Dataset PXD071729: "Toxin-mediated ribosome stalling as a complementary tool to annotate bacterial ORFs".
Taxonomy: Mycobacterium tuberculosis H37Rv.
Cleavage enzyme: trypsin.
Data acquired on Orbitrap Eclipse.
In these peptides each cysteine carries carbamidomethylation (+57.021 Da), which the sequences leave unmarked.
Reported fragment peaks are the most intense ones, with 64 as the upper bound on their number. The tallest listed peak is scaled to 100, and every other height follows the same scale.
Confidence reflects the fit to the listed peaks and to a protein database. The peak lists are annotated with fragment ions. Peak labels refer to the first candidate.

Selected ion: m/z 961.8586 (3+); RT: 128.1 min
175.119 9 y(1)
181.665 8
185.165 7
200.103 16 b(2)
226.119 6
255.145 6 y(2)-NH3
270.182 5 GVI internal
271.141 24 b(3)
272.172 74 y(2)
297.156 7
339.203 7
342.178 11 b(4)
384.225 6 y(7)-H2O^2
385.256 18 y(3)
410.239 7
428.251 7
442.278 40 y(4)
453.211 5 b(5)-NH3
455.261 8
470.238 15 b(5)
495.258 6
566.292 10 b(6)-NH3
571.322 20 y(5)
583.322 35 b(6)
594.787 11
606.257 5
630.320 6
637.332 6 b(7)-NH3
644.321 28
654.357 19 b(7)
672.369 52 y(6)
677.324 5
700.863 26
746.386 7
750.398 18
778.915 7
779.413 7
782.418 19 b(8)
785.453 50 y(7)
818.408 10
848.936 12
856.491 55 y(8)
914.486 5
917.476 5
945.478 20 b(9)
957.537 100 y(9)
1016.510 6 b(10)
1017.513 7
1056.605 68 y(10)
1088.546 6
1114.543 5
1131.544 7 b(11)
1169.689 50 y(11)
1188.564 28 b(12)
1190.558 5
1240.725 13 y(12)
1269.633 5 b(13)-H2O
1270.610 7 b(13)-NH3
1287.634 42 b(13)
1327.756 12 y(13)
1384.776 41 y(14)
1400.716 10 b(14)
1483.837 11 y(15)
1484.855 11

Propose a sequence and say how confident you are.
AQAAQIAQYADGVIVGSALVTALTEGLPR (confident)

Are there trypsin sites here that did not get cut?
Missed cleavages: none.